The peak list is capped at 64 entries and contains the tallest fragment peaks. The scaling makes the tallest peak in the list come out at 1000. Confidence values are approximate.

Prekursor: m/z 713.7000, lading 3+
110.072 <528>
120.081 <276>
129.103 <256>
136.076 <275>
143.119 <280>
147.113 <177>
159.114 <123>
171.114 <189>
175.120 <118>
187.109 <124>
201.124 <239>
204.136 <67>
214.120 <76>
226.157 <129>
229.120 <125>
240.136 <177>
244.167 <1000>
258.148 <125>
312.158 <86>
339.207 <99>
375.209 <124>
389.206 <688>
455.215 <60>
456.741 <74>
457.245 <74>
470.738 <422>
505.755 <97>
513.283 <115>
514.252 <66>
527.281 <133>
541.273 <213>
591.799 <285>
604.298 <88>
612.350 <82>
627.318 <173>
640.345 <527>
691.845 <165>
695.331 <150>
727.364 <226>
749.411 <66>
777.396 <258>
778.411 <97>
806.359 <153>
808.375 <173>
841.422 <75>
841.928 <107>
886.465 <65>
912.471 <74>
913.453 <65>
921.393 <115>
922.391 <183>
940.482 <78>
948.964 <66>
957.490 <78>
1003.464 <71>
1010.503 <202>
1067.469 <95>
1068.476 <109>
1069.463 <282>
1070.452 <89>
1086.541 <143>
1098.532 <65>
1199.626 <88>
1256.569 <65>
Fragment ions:
y(1) +K	147.113
y(2) +P	244.167
y(8)	886.465
y(9) +A	957.490
y(10) +E	1086.541
y(11) +I	1199.626
b(5)	541.273
b(6) +V	640.345
b(7) +H	777.396
b(7)++	389.206
b(8) +Y	940.482
b(8)++	470.738
b(9)++ +I	527.281
b(10)++ +E	591.799
b(11)++ +A	627.318
b(12)++ +E	691.845
b(13)++ +A	727.364
b(15)++ +LD	841.422
y(1)-H2O	129.103
y(2)-H2O	226.157
b(6)-NH3++	312.158
a(5)	513.283
a(6)	612.350
a(7)	749.411
a(8)	912.471
imm H	110.072
imm Y	136.076
b(15)++ isotope	841.928
Best match: RTPGEVHYIEAEALDVDPK
Estimated confidence: 99%
Molecular formula: C94H147N25O32
Calculated mass: 2138.0644 Da
Precursor error: +6.4 ppm
Intensity explained: 59%
Protein match: External NADH-ubiquinone oxidoreductase 2, mitochondrial (NDE2, Q07500)
Residues: 161-179
Protein's organism: Saccharomyces cerevisiae
Neutral mass: 2138.078 Da
Order taken from the database: R1-E5, L14-D15, V16-D17
Apparently also in the isolation window: DLTSPDAQAAFYK, charge 2, m/z 713.85; its peaks: b(2) 229.120, y(3) 457.245, b(5) 514.252, y(8) 913.453, y(9) 1010.503

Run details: Species of origin: Saccharomyces cerevisiae. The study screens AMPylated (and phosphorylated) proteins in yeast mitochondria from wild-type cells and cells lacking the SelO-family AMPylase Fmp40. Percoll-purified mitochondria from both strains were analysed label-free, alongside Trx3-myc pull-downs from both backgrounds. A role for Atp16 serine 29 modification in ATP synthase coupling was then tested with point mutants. Experimental condition: material: mitochondria; genotype: wild type; method: Orbitrap Exploris 480, DDA positive mode. Proteolytic enzyme: trypsin. Fragmentation mode: HCD.